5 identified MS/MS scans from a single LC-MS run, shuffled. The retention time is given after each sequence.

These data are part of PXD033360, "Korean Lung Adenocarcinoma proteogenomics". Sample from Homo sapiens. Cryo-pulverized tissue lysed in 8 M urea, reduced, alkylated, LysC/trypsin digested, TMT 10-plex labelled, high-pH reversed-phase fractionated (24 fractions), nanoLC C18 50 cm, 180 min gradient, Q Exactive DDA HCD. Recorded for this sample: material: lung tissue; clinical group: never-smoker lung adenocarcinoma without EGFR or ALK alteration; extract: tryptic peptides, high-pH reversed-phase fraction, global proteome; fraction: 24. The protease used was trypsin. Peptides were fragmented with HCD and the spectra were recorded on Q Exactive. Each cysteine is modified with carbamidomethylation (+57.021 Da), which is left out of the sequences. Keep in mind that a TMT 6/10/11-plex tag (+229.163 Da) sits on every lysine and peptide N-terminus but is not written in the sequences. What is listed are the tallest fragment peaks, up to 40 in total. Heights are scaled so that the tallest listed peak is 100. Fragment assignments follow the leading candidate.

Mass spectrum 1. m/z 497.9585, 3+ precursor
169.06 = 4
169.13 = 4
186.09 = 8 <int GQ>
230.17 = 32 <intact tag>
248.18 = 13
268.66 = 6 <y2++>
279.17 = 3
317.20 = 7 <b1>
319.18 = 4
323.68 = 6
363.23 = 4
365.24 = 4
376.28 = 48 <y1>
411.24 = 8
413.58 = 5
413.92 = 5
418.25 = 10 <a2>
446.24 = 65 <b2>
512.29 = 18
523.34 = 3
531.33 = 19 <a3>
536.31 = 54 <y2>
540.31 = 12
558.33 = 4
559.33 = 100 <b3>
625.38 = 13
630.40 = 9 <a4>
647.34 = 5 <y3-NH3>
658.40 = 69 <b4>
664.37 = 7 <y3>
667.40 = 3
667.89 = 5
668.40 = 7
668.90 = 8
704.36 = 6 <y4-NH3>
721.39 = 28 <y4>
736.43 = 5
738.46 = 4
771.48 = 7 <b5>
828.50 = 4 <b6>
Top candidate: SEIVIGQCK
Confidence in the match: 99%
Other candidates: none
Retention time: 123.6 min

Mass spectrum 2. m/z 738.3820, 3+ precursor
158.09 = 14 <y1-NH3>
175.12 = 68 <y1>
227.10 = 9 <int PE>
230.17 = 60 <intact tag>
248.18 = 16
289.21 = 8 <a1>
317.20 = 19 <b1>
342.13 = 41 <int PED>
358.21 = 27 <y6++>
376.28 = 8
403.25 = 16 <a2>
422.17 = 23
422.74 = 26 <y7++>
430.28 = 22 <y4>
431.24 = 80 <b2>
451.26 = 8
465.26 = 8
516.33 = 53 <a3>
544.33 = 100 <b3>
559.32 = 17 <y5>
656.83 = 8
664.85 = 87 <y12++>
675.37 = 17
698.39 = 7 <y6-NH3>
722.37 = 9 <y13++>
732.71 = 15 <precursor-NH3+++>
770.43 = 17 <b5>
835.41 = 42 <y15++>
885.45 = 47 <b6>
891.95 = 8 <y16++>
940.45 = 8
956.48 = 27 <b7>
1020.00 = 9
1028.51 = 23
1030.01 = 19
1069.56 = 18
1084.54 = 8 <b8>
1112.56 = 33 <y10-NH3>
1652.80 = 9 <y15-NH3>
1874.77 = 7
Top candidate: SNIPEDAQGVEEREALAR
Confidence in the match: 99%
Other candidates: none
Retention time: 116.5 min

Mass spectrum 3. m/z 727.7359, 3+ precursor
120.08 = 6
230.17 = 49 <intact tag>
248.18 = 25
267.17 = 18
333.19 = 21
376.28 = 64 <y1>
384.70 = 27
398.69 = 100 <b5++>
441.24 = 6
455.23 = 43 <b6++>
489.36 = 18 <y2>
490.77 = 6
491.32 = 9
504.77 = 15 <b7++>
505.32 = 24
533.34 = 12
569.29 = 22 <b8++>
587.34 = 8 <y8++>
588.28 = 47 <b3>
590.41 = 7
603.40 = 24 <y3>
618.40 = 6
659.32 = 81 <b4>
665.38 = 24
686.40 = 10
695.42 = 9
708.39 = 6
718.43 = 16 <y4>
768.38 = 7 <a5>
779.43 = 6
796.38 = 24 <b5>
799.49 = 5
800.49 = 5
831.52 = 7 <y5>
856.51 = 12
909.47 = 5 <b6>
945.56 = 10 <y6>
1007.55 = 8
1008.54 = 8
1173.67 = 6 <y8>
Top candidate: ENDAHLVEVNLN(deam)NIK
Confidence in the match: 98%
Other candidates: none
Retention time: 146.3 min

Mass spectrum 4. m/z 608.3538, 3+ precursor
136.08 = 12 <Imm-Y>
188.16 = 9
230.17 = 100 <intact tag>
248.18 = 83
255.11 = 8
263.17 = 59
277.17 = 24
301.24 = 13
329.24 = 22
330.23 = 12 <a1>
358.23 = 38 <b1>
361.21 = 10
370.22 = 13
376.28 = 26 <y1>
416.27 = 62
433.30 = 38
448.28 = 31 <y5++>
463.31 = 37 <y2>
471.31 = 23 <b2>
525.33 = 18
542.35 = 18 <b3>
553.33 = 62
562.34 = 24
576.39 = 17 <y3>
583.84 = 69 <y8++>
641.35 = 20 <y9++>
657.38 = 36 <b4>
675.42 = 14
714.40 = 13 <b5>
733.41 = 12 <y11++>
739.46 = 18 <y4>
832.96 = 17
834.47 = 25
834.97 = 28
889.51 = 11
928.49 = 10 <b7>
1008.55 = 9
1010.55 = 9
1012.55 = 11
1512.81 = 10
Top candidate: QLAN(deam)GVDRYISK
Confidence in the match: 99%
Other candidates: none
Retention time: 131.2 min

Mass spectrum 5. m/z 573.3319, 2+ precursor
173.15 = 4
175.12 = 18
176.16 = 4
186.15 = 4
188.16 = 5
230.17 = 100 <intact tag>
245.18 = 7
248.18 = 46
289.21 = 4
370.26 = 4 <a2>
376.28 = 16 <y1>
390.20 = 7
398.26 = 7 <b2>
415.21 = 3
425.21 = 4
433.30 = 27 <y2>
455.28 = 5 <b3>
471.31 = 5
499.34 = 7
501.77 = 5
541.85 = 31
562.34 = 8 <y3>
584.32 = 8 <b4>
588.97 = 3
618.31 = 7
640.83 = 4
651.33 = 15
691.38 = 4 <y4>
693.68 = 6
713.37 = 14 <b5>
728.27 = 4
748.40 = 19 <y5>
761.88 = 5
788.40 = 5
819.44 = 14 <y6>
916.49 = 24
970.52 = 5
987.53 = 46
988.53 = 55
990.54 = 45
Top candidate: PAGEEGK
Confidence in the match: 99%
Other candidates: none
Retention time: 83.4 min